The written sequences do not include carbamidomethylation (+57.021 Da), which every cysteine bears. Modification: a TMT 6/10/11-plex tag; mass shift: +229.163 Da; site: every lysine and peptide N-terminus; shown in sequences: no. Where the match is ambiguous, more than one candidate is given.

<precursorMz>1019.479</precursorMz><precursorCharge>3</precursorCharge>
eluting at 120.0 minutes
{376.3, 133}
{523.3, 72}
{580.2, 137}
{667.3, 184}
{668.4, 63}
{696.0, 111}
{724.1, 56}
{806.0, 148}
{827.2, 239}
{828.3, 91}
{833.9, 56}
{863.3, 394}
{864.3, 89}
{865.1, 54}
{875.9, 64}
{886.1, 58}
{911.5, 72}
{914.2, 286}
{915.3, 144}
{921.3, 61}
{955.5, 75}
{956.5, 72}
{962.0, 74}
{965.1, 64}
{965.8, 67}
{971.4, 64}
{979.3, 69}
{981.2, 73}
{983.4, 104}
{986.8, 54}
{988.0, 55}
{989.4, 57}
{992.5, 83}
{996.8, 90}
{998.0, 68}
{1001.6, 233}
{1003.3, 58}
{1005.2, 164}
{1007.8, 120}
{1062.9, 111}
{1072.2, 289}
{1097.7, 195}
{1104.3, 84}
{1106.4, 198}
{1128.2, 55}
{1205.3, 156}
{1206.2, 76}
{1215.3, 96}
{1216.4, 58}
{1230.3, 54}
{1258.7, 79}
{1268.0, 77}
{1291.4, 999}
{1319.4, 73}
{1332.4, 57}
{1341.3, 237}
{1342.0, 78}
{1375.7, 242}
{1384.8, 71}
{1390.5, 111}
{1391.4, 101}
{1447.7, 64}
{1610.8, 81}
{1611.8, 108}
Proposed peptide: SWDTGSPSSANAGYCASLTSCSGFK
Match confidence: near certain, 99%
PTMs: only the fixed ones
Elemental formula: C124[13C]8H200N32[15N]2O45S2
Cleavages seen: 15 of 24
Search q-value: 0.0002
Protein's organism: Homo sapiens
Neutral mass: 3055.415 Da
Order taken from the database: S1-S6, P7-S8, C15-A16, S17-T19
Ions assigned:
ion	m/z
y1	376.3
y2	523.3
y3	580.2
y4	667.3
y4 iso1	668.4
b12^2	696.0
b14^2	806.0
y5	827.2
y5 iso1	828.3
y13^2	833.9
b6	863.3
b6 iso1	864.3
y6	914.2
y6 iso1	915.3
b16^2	921.3
y16^2	962.0
y17-17^2 or y17-18^2	996.8
y17^2	1005.2
b19-18^2	1062.9
b19^2	1072.2
y19^2	1097.7
b20-18^2 or a9	1106.4
b10	1205.3
b10 iso1	1206.2
y9	1215.3
y9 iso1	1216.4
a11	1291.4
b11	1319.4
b24^2	1341.3
b12	1390.5
b12 iso1	1391.4
b13	1447.7
b14	1610.8

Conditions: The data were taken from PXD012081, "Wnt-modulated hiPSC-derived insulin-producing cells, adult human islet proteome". Sample species: Homo sapiens. Sample conditions: run type: fraction series; material: hiPSC-derived pancreatic endocrine cells and adult pancreatic islets (mixed in TMT pool); extract: basic pH reversed-phase peptide fraction. The protease here was trypsin. Which instrument and fragmentation? Orbitrap Fusion and CID. The fragment scans are low resolution (about ±0.5 m/z).